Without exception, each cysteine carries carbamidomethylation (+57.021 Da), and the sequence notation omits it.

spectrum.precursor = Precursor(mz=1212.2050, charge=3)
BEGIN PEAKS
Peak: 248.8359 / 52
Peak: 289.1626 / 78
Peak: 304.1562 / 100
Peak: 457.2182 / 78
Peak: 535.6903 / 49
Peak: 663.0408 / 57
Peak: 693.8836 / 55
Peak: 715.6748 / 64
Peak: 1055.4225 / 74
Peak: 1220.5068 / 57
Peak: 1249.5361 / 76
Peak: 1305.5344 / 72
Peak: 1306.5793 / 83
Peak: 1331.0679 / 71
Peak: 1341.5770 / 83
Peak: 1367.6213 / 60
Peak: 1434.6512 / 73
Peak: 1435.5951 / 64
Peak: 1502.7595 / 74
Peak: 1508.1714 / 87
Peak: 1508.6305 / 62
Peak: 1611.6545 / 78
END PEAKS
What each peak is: 289.1626 (y2 +NR), 1055.4225 (y8), 1249.5361 (y10 +GH), 1341.5770 (y24++), 1434.6512 (y26++ +SV), 1508.1714 (y27++ +F), 457.2182 (b4), 1508.6305 (y12-NH3), 1435.5951 (b26-NH3++)
Likeliest peptide: NVWGYFSVAATGGLHEFADSQ(deam)FGHCFSWGENR
Est. probability: 25%
Alternative assignments: NVWGYFSVAATGGLHEFADSQFGHCFSWGENR at M+1 (10%); something unlisted (65%)
A deamidated peptide is hard to tell from a heavier isotope of the unmodified one.

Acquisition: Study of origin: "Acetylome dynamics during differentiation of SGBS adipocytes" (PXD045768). Sampled organism(s): Homo sapiens. The sample: strain: SGBS; material: differentiating adipocytes (cells); treatment: adipogenic differentiation; extract: acetyl-lysine immunoaffinity enriched peptides. The digesting enzyme was trypsin. Mass spectrometer: Q Exactive HF.